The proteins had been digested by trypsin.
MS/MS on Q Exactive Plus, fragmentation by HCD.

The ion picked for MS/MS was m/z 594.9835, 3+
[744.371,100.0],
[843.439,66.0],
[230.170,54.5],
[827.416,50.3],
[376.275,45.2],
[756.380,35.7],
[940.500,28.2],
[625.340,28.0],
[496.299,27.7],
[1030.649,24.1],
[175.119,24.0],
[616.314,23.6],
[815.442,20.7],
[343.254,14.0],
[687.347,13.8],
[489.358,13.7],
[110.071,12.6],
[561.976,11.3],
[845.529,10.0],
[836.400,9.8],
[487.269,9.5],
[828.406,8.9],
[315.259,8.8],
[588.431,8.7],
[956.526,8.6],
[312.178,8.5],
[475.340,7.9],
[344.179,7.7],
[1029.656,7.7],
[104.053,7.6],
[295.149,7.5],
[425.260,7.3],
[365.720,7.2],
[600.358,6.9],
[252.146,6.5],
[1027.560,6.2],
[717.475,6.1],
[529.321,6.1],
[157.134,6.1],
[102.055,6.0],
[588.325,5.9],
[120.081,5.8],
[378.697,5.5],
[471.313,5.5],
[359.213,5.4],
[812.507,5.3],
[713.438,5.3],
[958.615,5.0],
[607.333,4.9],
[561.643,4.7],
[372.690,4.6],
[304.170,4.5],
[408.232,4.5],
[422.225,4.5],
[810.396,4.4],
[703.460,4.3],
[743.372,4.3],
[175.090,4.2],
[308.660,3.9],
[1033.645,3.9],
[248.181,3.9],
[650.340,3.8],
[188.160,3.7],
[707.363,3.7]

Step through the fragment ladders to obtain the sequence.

Neutral mass 1781.929 Da (precursor m/z 594.9835, 3+).

y series, read from the C-terminus, beginning at water plus a proton (19.018):
y1 175.119: +156.101 = R
y2 312.178: +137.059 = H
y3 425.260: +113.082 = L/I
y4 496.299: +71.039 = A
y5 625.340: +129.041 = E
y6 756.380: +131.040 = M
y7 827.416: +71.036 = A
y8 940.500: +113.084 = L/I
Step from the last y ion to MH+: 842.44 = a gap of unknown composition

With a proton (1.007) as the starting point, the b ladder from the N-terminus reads:
b1 359.213: +358.206 = E with the terminal +229.16
b2 487.269: +128.056 = Q
b3 616.314: +129.045 = E
b4 687.347: +71.033 = A
b5 744.371: +57.024 = G
b6 843.439: +99.068 = V
b7 956.526: +113.087 = L/I
b8 1027.560: +71.034 = A

We match the spectrum to [TMT6plex]-EQEAGVLAMEALHR, calculated mass 1781.930 Da. The mass differences alone cannot distinguish L from I.

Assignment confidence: 99%
Fragment matches:
m/z 175.119: y1+
m/z 312.178: y2+
m/z 425.260: y3+
m/z 496.299: y4+
m/z 625.340: y5+
m/z 756.380: y6+
m/z 378.697: y6++
m/z 827.416: y7+
m/z 940.500: y8+
m/z 359.213: b1+
m/z 487.269: b2+
m/z 616.314: b3+
m/z 687.347: b4+
m/z 744.371: b5+
m/z 843.439: b6+
m/z 956.526: b7+
m/z 1027.560: b8+
m/z 295.149: y2-NH3+
m/z 408.232: y3-NH3+
m/z 607.333: y5-H2O+
m/z 304.170: y5-H2O++
m/z 810.396: y7-NH3+
m/z 815.442: a6+
m/z 102.055: imm(E)
m/z 104.053: imm(M)
m/z 110.071: imm(H)
m/z 230.170: whole tag